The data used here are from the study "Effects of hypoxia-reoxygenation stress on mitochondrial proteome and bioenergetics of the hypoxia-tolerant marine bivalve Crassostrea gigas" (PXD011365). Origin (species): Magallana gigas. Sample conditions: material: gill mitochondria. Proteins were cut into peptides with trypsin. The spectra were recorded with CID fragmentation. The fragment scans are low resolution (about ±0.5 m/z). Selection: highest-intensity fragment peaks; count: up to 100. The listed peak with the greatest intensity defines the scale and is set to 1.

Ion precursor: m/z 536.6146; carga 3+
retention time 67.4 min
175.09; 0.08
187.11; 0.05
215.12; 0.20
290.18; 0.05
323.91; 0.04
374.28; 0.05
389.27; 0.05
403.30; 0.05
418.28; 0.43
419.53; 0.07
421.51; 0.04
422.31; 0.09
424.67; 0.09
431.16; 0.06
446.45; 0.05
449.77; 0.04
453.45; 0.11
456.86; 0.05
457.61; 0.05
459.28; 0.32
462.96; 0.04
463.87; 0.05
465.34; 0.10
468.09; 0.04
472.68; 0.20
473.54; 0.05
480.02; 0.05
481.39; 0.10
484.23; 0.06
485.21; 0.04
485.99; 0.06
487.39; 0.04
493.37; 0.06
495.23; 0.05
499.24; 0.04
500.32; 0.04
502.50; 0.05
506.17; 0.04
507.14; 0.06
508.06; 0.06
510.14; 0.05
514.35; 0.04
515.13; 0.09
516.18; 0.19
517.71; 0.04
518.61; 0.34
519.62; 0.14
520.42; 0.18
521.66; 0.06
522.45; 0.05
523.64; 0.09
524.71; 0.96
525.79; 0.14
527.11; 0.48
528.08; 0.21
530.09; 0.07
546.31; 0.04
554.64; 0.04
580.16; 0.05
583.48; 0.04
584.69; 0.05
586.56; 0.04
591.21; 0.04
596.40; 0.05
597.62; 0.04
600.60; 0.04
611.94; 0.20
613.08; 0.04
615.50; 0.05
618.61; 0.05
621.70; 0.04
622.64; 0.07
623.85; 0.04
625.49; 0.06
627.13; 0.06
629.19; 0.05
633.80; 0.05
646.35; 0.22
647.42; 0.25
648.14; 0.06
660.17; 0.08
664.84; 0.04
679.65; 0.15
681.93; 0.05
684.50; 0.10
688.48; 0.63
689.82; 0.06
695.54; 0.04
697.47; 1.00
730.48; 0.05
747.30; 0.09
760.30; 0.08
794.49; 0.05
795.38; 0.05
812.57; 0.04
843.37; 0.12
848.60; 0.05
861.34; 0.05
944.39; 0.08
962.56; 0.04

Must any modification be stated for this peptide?
None.

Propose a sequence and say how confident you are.
LTPSTFLTTIDQDR (99%)

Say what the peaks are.
y1+ 175.09; y2+ 290.18; y3+ 418.28; y5+ 646.35; y6+ 747.30; y7+ 848.60; y7++ 424.67; y8++ 481.39; y12++ 697.47; b2+ 215.12; b6+ 647.42; b7+ 760.30; b9+ 962.56; b12++ 660.17; y4-NH3+ 516.18; y12-H2O++ 688.48; b8-H2O++ 422.31

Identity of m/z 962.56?
That peak, m/z 962.56, is b9+: the first 9 residues (LTPSTFLTT), charge 1+.

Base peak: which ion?
m/z 697.47 is identified as y12++, representing the last 12 residues (PSTFLTTIDQDR), charge 2+.

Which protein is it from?
Dolichyl-diphosphooligosaccharide--protein glycosyltransferase subunit 2 (CGI_10009177, K1QHM2), residues 21 to 34; number of other genes with the same peptide: 1.

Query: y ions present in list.
y1, y2, y3, y5, y6, y7, y8 and y12.